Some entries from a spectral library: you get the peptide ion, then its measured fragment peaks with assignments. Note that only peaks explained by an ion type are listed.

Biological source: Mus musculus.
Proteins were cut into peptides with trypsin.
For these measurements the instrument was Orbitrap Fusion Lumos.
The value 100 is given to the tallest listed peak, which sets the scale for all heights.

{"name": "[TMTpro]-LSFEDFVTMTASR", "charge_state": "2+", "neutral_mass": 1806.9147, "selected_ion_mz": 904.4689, "peak_list": [[120.081, 25.4, "F immonium"], [158.093, 5.8, "y1-NH3"], [175.120, 27.5, "y1"], [245.126, 7.5, "y2-NH3"], [305.216, 17.8, "cleaved tag"], [333.190, 6.1, "y3"], [390.303, 13.9, "a1"], [418.300, 17.4, "b1"], [434.237, 8.4, "y4"], [479.181, 7.5, "int(SFED)"], [505.333, 10.5, "b2"], [565.280, 8.3, "y5"], [666.328, 9.4, "y6"], [765.400, 5.4, "y7"], [894.452, 5.1, "y8-H2O"], [895.468, 10.8, "precursor-H2O 2+"], [896.472, 35.5, "b5"], [912.464, 100.0, "y8"], [1027.495, 23.3, "y9"], [1142.602, 4.8, "b7"], [1156.536, 6.9, "y10"], [1303.600, 12.6, "y11"], [1390.638, 25.8, "y12"]]}
P(correct): 99%

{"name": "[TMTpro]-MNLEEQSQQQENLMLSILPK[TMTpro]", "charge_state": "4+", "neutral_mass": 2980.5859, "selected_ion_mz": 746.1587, "peak_list": [[101.071, 13.7, "Q immonium"], [102.055, 12.2, "E immonium"], [104.053, 12.8, "M immonium"], [274.691, 18.4, "y2 2+"], [305.215, 12.0, "cleaved tag"], [436.257, 12.1, "b1"], [451.322, 35.7, "y1"], [548.374, 100.0, "y2"], [550.298, 33.8, "b2"], [661.454, 12.1, "y3"], [663.389, 32.0, "b3"], [792.435, 30.5, "b4"], [921.471, 22.4, "b5"], [1049.522, 14.9, "b6"], [1264.641, 15.7, "b8"]]}
P(correct): 99%

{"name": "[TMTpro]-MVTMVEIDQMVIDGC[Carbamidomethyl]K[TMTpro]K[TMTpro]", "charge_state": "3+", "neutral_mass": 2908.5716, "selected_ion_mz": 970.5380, "peak_list": [[229.120, 24.0, "int(VE)"], [305.215, 31.2, "cleaved tag"], [408.259, 21.9, "a1"], [436.256, 55.6, "b1"], [451.318, 53.5, "y1"], [636.374, 37.8, "b3"], [767.419, 100.0, "b4"], [838.486, 22.5, "a5"], [866.486, 62.7, "b5"], [995.526, 49.6, "b6"], [1100.682, 23.9, "y4"], [1223.651, 34.1, "b8"]]}
P(correct): 99%

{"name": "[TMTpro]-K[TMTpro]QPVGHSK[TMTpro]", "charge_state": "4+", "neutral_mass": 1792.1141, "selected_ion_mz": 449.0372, "peak_list": [[101.071, 8.1, "Q immonium"], [110.072, 100.0, "H immonium"], [167.093, 10.2, "int(GH-CO)"], [195.089, 7.8, "int(GH)"], [305.216, 14.2, "cleaved tag"], [329.206, 5.4, "y3-H2O 2+"], [338.210, 4.7, "y3 2+"], [369.263, 34.8, "b1 2+"], [433.294, 67.5, "b2 2+"], [451.323, 28.9, "y1"], [531.356, 14.1, "b4 2+"], [538.354, 46.0, "y2"], [559.865, 21.1, "b5 2+"], [675.421, 5.6, "y3"], [732.437, 15.3, "y4"]]}
P(correct): 99%

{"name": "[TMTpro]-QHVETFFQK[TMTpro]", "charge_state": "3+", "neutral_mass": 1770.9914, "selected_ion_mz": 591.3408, "peak_list": [[101.072, 4.7, "Q immonium"], [110.072, 86.3, "H immonium"], [120.081, 44.8, "F immonium"], [229.120, 5.9, "int(VE)"], [281.683, 5.5, "y2-NH3 2+"], [285.671, 94.6, "b2 2+"], [305.216, 14.9, "cleaved tag"], [335.205, 25.0, "b3 2+"], [399.727, 40.6, "b4 2+"], [405.278, 9.0, "a1"], [433.275, 100.0, "b1"], [441.245, 48.6, "b5-H2O 2+"], [450.250, 15.6, "b5 2+"], [451.322, 46.0, "y1"], [542.339, 19.3, "a2"], [561.368, 6.1, "y2-H2O"], [562.356, 20.4, "y2-NH3"], [570.334, 92.1, "b2"], [579.380, 31.7, "y2"], [641.408, 5.1, "a3"], [669.402, 10.6, "b3"], [726.454, 23.4, "y3"], [798.446, 6.8, "b4"], [873.517, 7.8, "y4"], [974.572, 5.7, "y5"]]}
P(correct): 99%